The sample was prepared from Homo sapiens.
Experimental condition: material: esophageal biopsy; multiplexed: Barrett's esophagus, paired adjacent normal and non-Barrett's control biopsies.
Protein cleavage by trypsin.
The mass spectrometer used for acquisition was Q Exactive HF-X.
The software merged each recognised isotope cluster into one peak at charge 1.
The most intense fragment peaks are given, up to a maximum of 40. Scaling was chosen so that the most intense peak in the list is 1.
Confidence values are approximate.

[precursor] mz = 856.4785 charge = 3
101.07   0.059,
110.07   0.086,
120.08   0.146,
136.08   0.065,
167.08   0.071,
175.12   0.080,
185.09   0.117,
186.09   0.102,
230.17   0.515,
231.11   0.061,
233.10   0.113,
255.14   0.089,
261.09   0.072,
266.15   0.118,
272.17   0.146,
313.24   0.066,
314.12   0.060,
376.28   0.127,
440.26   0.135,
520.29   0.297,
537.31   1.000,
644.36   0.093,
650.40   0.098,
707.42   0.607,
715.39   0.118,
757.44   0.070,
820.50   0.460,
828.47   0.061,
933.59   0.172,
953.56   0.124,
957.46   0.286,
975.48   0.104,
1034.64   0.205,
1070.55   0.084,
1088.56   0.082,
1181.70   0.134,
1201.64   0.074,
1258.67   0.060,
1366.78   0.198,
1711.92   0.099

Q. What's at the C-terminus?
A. Arginine, R.

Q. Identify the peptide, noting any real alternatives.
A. EMAGDNK[TMT6plex]LLGQFTLIGIPPAPR [near certain]

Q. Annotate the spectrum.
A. 175.12 (y(1)); 272.17 (y(2)); 440.26 (y(4)); 537.31 (y(5)); 650.40 (y(6)); 707.42 (y(7)); 820.50 (y(8)); 933.59 (y(9)); 1034.64 (y(10)); 1181.70 (y(11)); 1366.78 (y(13)); 261.09 (b(2)); 975.48 (b(7)); 1088.56 (b(8)); 1201.64 (b(9)); 1258.67 (b(10)); 255.14 (y(2)-NH3); 520.29 (y(5)-NH3); 314.12 (b(3)-H2O); 957.46 (b(7)-H2O); 1070.55 (b(8)-H2O); 233.10 (a(2)); 186.09 (int GQ); 266.15 (int PPA); 644.36 (int GDNK[TMT6plex]); 101.07 (Imm-Q); 120.08 (Imm-F); 230.17 (cleaved tag)

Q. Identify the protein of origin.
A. Stress-70 protein, mitochondrial (HSPA9, P38646), residues 492 to 513.